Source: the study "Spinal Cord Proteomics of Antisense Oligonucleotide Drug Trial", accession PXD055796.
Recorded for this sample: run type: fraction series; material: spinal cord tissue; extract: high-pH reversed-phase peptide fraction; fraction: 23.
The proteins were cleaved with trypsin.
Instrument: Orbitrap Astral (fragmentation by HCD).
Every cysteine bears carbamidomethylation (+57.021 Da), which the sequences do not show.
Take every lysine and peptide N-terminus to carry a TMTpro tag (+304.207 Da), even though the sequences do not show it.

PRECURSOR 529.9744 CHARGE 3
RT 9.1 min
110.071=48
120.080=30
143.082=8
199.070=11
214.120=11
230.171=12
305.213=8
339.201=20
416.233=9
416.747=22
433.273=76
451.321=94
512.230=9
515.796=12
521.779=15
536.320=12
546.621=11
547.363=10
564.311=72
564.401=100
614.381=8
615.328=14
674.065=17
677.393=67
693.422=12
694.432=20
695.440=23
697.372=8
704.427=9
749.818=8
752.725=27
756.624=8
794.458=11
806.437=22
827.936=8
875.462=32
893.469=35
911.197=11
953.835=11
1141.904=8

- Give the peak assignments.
  451.321 -> y1 +K, 564.401 -> y2 +I, 695.440 -> y3 +M, 433.273 -> b1 +Q, 564.311 -> b2 +M, 677.393 -> b3 +L, 806.437 -> b4 +E, 893.469 -> b5 +S, 875.462 -> b5-H2O, 536.320 -> a2, 794.458 -> p 2+, 305.213 -> intact tag

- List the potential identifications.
  1) QMLESMIK (0.99)

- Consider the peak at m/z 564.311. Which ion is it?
  The ion b2 accounts for m/z 564.311: the first 2 residues (QM), charge 1+.